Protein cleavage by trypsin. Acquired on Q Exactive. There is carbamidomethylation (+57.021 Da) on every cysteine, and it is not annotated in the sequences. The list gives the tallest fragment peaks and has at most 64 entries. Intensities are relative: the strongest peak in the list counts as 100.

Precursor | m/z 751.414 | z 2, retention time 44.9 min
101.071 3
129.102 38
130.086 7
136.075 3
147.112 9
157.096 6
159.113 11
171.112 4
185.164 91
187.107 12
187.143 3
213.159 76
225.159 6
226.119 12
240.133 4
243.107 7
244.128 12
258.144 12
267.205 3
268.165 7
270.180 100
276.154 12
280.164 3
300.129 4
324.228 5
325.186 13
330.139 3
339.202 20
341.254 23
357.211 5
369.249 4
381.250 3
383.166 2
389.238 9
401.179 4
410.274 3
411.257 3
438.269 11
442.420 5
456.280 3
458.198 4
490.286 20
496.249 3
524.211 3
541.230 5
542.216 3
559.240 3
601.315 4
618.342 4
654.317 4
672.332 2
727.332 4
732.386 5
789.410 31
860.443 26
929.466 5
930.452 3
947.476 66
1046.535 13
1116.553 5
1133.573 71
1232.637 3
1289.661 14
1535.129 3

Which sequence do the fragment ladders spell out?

For precursor m/z 751.414 and charge 2+: neutral mass 1500.813 Da.

y ladder from the C-terminus, baseline water + proton = 19.018:
y1 147.112: +128.094 = K
y2 276.154: +129.042 = E
y3 389.238: +113.084 = L/I
y4 490.286: +101.048 = T
y5 618.342: +128.056 = Q
y6 732.386: +114.044 = N
y7 789.410: +57.024 = G
y8 860.443: +71.033 = A
y9 947.476: +87.033 = S
y10 1046.535: +99.059 = V
y11 1133.573: +87.038 = S
y12 1232.637: +99.064 = V
y13 1289.661: +57.024 = G
The last y ion falls 212.16 short of MH+, which corresponds to possibly L/I + V (order not shown)

b ladder, read from the N-terminal end, beginning with a proton (1.007):
b2 213.159: +212.152 = possibly L/I + V (order not shown)
b3 270.180: +57.021 = G
b4 369.249: +99.069 = V
b5 456.280: +87.031 = S

Reading, N- to C-terminus: {212.152}GVSVSAGNQTLEK (unresolved stretches are given as masses). Any L could be I.

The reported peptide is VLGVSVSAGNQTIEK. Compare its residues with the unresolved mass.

VL weighs 212.152, for the gap of 212.152.
The peptide's calculated mass is 1500.815 Da.

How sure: secure
Matched peaks: 101.071 immonium Q; 129.102 y1-H2O; 130.086 y1-NH3; 147.112 y1; 157.096 internal-GV; 159.113 internal-VS-CO; 171.112 internal-LG; 185.164 a2; 187.107 internal-VS; 213.159 b2; 226.119 internal-GVS-H2O; 243.107 internal-NQ; 244.128 internal-GVS; 258.144 y2-H2O; 270.180 b3; 276.154 y2; 300.129 internal-GNQ; 330.139 internal-SAGN; 341.254 a4; 357.211 internal-LGVS; 369.249 b4; 389.238 y3; 401.179 internal-GNQT; 438.269 b5-H2O; 456.280 b5; 490.286 y4; 601.315 y5-NH3; 618.342 y5; 732.386 y6; 789.410 y7; 860.443 y8; 929.466 y9-H2O; 930.452 y9-NH3; 947.476 y9; 1046.535 y10; 1116.553 y11-NH3; 1133.573 y11; 1232.637 y12; 1289.661 y13